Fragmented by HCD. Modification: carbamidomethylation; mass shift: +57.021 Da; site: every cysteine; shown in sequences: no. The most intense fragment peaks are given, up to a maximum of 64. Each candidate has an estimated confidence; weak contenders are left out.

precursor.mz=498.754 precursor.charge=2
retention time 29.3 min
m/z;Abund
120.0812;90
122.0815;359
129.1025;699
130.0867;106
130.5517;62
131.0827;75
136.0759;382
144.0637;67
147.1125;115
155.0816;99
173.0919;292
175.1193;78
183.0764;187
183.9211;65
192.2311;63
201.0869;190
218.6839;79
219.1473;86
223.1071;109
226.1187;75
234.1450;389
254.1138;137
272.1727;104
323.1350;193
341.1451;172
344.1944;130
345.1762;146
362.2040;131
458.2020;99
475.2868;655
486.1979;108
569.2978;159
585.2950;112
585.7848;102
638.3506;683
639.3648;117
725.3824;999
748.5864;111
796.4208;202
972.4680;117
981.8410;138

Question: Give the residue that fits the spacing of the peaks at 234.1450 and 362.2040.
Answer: Gap of 128.0590 observed, consistent with residue mass 128.0586 for glutamine (Q).

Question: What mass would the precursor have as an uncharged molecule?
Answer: By the relation M = (m/z − 1.00728) × 2, M is 995.493 Da.

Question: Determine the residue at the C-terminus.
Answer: Lysine (K).

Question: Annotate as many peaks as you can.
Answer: 129.1025 y1-H2O+; 130.0867 y1-NH3+; 136.0759 Imm-Y; 147.1125 y1+; 173.0919 a2+; 183.0764 b2-H2O+; 201.0869 b2+; 234.1450 y2+; 254.1138 b3-H2O+; 341.1451 b4-H2O+; 344.1944 y3-H2O+; 345.1762 y3-NH3+; 362.2040 y3+; 475.2868 y4+; 638.3506 y5+; 725.3824 y6+; 796.4208 y7+

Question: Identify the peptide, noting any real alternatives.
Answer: EAASYIQSK
Match confidence: 0.99

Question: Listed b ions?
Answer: b2.

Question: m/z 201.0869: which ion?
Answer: The peak at m/z 201.0869 is b2+: the first 2 residues (EA), charge 1+.

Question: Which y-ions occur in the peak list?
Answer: y1, y2, y3, y4, y5, y6 and y7.

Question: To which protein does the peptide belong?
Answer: Guanine nucleotide-binding protein G(i) subunit alpha-2 (GNAI2, P04899), residues 299 to 307.